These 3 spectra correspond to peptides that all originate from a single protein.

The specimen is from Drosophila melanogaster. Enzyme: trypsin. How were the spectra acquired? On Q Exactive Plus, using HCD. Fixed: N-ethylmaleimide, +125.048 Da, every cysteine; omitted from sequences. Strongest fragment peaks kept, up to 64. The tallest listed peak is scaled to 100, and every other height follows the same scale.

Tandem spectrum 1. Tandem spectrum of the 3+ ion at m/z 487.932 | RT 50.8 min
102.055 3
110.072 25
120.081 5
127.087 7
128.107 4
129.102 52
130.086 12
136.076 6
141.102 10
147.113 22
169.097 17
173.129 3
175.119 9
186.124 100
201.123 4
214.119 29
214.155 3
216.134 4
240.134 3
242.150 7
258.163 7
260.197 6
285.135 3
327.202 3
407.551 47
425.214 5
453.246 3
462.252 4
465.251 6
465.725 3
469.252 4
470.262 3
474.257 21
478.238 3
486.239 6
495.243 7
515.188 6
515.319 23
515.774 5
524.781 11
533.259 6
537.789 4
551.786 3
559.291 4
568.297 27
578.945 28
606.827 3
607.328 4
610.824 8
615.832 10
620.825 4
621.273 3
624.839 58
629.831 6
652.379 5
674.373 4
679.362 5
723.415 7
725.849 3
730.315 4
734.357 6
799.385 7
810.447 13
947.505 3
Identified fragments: 110.072 = immonium H, 129.102 = y1-H2O, 130.086 = y1-NH3, 147.113 = y1, 186.124 = a2, 201.123 = y4-NH3++, 214.119 = b2, 258.163 = y5++, 260.197 = y2, 327.202 = b3, 465.251 = y9-H2O++, 465.725 = b9-NH3++, 474.257 = y9++, 515.319 = y5, 515.774 = y10-H2O++, 524.781 = y10++, 559.291 = y11-H2O++, 568.297 = y11++, 615.832 = y12-H2O++, 624.839 = y12++, 652.379 = y6, 674.373 = y13++, 723.415 = y7, 810.447 = y8, 947.505 = y9
Interpretation: NVLSTHSAHPSAIK
How sure: almost certain

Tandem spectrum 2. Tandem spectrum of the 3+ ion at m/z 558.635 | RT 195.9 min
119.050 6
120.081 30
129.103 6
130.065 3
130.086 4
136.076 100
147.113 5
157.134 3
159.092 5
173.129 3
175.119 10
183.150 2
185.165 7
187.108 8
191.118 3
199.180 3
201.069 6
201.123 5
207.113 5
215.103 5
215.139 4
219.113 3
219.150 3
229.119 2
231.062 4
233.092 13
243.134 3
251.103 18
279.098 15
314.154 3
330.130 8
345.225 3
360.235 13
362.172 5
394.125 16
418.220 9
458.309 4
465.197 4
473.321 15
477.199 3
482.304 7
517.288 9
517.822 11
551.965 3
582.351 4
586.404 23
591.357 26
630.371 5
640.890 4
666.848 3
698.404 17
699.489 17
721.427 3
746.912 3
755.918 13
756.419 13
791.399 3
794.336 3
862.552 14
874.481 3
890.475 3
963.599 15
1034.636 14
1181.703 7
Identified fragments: 120.081 = immonium F, 129.103 = y1-H2O, 130.086 = y1-NH3, 136.076 = immonium Y, 147.113 = y1, 187.108 = internal-DV-CO, 191.118 = internal-FA-CO, 215.103 = internal-DV, 219.113 = internal-FA, 231.062 = internal-DD, 251.103 = a2, 279.098 = b2, 330.130 = internal-DDV, 360.235 = y3, 362.172 = internal-DVF, 394.125 = b3, 473.321 = y4, 477.199 = internal-DDVF, 482.304 = y8++, 517.822 = y9++, 582.351 = y10-H2O++, 586.404 = y5, 591.357 = y10++, 640.890 = y11++, 698.404 = y12++, 699.489 = y6, 746.912 = y13-H2O++, 755.918 = y13++, 756.419 = y13++ isotope, 794.336 = b7-H2O, 862.552 = y7, 963.599 = y8, 1034.636 = y9, 1181.703 = y10
Interpretation: YDDVFATYLLLGRK
How sure: almost certain

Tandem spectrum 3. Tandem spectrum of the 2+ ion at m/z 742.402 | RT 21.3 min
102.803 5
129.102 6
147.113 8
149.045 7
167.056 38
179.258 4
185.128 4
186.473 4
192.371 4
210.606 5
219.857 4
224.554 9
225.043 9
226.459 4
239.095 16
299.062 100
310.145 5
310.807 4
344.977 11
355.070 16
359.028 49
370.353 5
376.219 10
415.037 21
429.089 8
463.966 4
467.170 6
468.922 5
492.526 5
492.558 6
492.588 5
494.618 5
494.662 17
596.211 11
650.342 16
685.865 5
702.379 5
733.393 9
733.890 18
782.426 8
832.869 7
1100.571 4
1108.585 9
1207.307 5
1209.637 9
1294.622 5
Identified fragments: 129.102 = y1-H2O, 147.113 = y1, 185.128 = b2, 376.219 = y3, 650.342 = y12++, 685.865 = y13++, 702.379 = y7, 733.393 = p-H2O++, 733.890 = p-NH3++, 782.426 = b7, 1100.571 = y10, 1108.585 = b11, 1209.637 = b12
Interpretation: LAAQNQRPASATQK
How sure: almost certain

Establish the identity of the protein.
MAP/microtubule affinity-regulating kinase 3 (par-1, A1ZBL9).

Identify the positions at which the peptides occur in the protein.
NVLSTHSAHPSAIK (208-221), YDDVFATYLLLGRK (551-564), LAAQNQRPASATQK (684-697).

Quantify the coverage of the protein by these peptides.
They account for 42 of the protein's 1170 residues (4%).